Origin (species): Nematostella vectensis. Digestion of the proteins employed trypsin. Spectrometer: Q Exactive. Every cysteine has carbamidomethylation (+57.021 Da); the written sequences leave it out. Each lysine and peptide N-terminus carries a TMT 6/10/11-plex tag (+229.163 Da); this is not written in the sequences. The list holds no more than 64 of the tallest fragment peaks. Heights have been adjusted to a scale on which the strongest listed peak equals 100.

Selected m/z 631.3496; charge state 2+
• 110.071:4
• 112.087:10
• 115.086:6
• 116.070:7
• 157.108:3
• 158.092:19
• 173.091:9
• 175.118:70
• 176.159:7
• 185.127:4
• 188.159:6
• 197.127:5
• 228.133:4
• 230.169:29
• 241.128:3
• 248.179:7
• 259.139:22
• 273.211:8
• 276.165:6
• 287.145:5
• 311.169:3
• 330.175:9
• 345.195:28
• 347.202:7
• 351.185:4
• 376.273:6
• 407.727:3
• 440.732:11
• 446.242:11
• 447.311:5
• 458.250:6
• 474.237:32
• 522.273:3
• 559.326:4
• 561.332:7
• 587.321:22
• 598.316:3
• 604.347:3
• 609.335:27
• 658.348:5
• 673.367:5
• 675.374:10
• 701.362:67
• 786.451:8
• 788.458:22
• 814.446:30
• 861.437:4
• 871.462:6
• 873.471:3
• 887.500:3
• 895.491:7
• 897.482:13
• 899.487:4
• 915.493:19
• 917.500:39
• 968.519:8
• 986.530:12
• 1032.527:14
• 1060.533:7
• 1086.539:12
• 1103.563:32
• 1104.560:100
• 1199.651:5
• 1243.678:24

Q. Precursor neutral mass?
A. Using (m/z − 1.00728) × 2, the mass is 1260.685 Da.

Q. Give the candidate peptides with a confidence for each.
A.
1. DELNLTATR (confidence 99%)

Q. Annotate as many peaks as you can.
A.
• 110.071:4 none
• 112.087:10 immonium R-NH3
• 115.086:6 none
• 116.070:7 none
• 157.108:3 y1-H2O
• 158.092:19 y1-NH3
• 173.091:9 int(TA)
• 175.118:70 y1
• 176.159:7 none
• 185.127:4 none
• 188.159:6 none
• 197.127:5 none
• 228.133:4 int(LN)
• 230.169:29 tag ion
• 241.128:3 none
• 248.179:7 none
• 259.139:22 y2-NH3
• 273.211:8 none
• 276.165:6 y2
• 287.145:5 none
• 311.169:3 none
• 330.175:9 y3-NH3
• 345.195:28 b1
• 347.202:7 y3
• 351.185:4 none
• 376.273:6 none
• 407.727:3 none
• 440.732:11 none
• 446.242:11 a2
• 447.311:5 none
• 458.250:6 none
• 474.237:32 b2
• 522.273:3 none
• 559.326:4 a3
• 561.332:7 y5
• 587.321:22 b3
• 598.316:3 none
• 604.347:3 none
• 609.335:27 none
• 658.348:5 y6-NH3
• 673.367:5 a4
• 675.374:10 y6
• 701.362:67 b4
• 786.451:8 a5
• 788.458:22 y7
• 814.446:30 b5
• 861.437:4 none
• 871.462:6 none
• 873.471:3 none
• 887.500:3 a6
• 895.491:7 none
• 897.482:13 b6-H2O
• 899.487:4 y8-H2O
• 915.493:19 b6
• 917.500:39 y8
• 968.519:8 b7-H2O
• 986.530:12 b7
• 1032.527:14 none
• 1060.533:7 none
• 1086.539:12 none
• 1103.563:32 none
• 1104.560:100 none
• 1199.651:5 none
• 1243.678:24 none

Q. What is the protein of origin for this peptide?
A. Probable glutamine--tRNA ligase (NEMVEDRAFT_v1g167786, A7S8N2), residues 559 to 567.

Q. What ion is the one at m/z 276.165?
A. Assignment for m/z 276.165: y2, i.e. the last 2 residues (TR), charge 1+.

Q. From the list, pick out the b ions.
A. b1, b2, b3, b4, b5, b6 and b7.